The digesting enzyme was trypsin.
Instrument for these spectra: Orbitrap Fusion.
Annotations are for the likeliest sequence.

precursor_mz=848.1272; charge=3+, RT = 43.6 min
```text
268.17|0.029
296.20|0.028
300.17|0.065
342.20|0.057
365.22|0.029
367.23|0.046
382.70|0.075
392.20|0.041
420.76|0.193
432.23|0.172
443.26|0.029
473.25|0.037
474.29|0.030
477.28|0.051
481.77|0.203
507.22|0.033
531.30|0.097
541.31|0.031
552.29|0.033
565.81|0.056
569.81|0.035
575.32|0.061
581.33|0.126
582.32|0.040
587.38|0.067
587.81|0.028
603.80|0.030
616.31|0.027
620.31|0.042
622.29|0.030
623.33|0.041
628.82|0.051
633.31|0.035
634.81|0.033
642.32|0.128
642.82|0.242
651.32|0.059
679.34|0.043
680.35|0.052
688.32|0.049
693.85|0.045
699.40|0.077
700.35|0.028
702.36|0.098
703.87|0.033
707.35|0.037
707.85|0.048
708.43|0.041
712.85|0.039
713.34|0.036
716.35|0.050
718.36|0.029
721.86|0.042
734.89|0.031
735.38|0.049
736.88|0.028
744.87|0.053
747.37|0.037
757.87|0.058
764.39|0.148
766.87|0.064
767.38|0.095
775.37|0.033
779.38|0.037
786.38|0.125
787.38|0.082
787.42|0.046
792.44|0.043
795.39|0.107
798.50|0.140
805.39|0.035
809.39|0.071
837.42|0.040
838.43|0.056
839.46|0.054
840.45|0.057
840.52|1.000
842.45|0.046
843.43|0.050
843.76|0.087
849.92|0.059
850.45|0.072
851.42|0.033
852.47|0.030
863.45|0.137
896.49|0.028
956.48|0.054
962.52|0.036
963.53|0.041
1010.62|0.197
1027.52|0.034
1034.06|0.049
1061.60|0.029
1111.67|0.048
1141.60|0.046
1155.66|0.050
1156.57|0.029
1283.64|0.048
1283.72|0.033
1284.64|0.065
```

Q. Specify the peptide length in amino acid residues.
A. A total of 23 residues.

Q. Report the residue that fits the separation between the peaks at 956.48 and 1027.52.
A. They sit 71.04 apart, and that matches alanine (A) (residue mass 71.04).

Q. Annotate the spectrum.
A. {"y4+": 474.29, "y5+ +L": 587.38, "y8+ +PGV": 840.52, "y8++": 420.76, "y10+ +GI": 1010.62, "y11+ +T": 1111.67, "y19++": 1034.06, "y21++ +SQ": 1141.60, "b8+": 956.48, "b9+ +A": 1027.52, "b10+ +E": 1156.57, "b11+ +Q": 1284.64, "b11++": 642.82, "b12++ +F": 716.35, "b13++ +T": 766.87, "b14++ +G": 795.39, "b6-H2O+": 702.36, "b12-H2O++": 707.35, "b12-NH3++": 707.85, "b13-H2O++": 757.87, "b14-H2O++": 786.38, "parent-NH3+++": 842.45, "int(GIP)": 268.17, "int(IPGV)": 367.23, "int(PFHVA)": 552.29, "int(PGVLVD)": 581.33}

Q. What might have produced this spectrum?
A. FLSQPFHVAEQFTGIPGVLVDIK
Reliability: high
Alternatives: none